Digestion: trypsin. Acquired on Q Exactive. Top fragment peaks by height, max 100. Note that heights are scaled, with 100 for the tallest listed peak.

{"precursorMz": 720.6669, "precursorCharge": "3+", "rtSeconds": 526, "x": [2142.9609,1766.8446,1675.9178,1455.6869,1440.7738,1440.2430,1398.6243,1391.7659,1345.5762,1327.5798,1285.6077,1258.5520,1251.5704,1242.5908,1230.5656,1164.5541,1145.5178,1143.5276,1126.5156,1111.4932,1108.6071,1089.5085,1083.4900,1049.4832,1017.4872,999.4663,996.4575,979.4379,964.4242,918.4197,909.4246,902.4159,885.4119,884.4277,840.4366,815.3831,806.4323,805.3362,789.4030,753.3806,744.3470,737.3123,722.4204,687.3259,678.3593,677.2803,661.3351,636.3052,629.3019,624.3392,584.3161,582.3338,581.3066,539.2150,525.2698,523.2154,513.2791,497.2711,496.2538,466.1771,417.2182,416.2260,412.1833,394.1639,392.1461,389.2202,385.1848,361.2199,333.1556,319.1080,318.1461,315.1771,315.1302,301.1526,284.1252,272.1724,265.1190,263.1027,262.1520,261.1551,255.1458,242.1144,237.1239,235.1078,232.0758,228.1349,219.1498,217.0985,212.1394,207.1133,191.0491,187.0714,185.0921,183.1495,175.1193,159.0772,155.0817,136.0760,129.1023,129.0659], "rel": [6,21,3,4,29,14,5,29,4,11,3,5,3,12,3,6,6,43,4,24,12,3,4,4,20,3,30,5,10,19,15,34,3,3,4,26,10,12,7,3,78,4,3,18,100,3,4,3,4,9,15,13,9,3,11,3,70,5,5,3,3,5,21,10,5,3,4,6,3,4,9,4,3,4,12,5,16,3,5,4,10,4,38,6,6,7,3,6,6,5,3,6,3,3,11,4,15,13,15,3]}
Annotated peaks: 678.36 -> y6+; 1143.53 -> y10+; 237.12 -> a2+; 996.46 -> y9+; 1766.84 -> y16+; 412.18 -> PGEQ internal; 1017.49 -> b9+; 918.42 -> b8+; 265.12 -> b2+; 909.42 -> y8+; 136.08 -> imm(Y); 1242.59 -> y11+; 284.13 -> EPG internal; 805.34 -> b7+; 525.27 -> PGEQI internal; 175.12 -> y1+; 394.16 -> b3+; 318.15 -> PGY internal; 624.34 -> PGEQIV internal; 581.31 -> y5+; 361.22 -> y3+; 1164.55 -> b10+; 979.44 -> y9-NH3+; 262.15 -> y2+; 661.34 -> y6-NH3+; 319.11 -> SCQ internal; 1126.52 -> y10-NH3+; 999.47 -> b9-H2O+; 466.18 -> FSCQ internal; 315.13 -> GEQ internal; 677.28 -> b6+
Best hit: TYEPGEQIVFSCQPGYVSR (0.90)
Formula: C96H142N24O31S; Calculated monoisotopic mass: 2158.9994 Da; Precursor error: -9.5 ppm; Intensity explained: 42%; Backbone bonds with an ion: 13 of 18; Order not fixed by the main ion series: T1-Y2, P4-E6, C12-Q13, G15-Y16